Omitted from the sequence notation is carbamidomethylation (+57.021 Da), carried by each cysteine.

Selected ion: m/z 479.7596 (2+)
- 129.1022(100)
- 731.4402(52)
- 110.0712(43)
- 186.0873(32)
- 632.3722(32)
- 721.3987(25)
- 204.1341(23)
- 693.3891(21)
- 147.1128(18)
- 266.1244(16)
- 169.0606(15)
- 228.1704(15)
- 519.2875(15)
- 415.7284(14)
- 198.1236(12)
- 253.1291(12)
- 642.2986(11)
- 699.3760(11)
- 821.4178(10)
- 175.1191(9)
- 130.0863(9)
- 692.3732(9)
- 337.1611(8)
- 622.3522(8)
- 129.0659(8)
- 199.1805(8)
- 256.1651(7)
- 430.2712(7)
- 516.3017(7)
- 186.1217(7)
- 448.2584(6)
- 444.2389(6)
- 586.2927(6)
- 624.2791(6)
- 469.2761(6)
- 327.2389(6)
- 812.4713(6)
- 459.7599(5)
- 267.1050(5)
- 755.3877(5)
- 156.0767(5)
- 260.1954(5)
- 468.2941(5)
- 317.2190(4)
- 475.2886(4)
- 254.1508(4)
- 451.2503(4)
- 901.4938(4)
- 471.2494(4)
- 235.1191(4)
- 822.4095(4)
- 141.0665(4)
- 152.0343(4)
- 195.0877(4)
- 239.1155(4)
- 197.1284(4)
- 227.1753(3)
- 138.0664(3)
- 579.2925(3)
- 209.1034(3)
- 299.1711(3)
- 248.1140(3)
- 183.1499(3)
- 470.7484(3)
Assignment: AGHAFSAIGK
Assignment confidence: very high, 99%
Modifications: none | Precursor mass error: +1.5 ppm | Explained intensity: 44% | Bonds covered: 8 of 9 | Neutral mass: 957.505 Da | Order not fixed by the main ion series: S6-A7
Fragment matches:
147.1128,y1
204.1341,y2
317.2190,y3
475.2886,y5
622.3522,y6
693.3891,y7
415.7284,y8^2
444.2389,y9^2
129.0659,b2
266.1244,b3
337.1611,b4
642.2986,b7
755.3877,b8
129.1022,y1-H2O
130.0863,y1-NH3
186.1217,y2-H2O
248.1140,b3-H2O
470.7484,precursor-H2O^2
471.2494,precursor-NH3^2
110.0712,Imm-H
Further peaks fit a co-eluting peptide: VKVIASSVR/2 at m/z 479.81, with y1 175.1191, b2 228.1704, b3 327.2389, y5 519.2875, y6 632.3722, y7 731.4402

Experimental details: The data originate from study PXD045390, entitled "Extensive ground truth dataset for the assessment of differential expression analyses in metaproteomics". The proteins were cleaved with trypsin. Fragmentation by HCD; spectra measured on Orbitrap Exploris 480.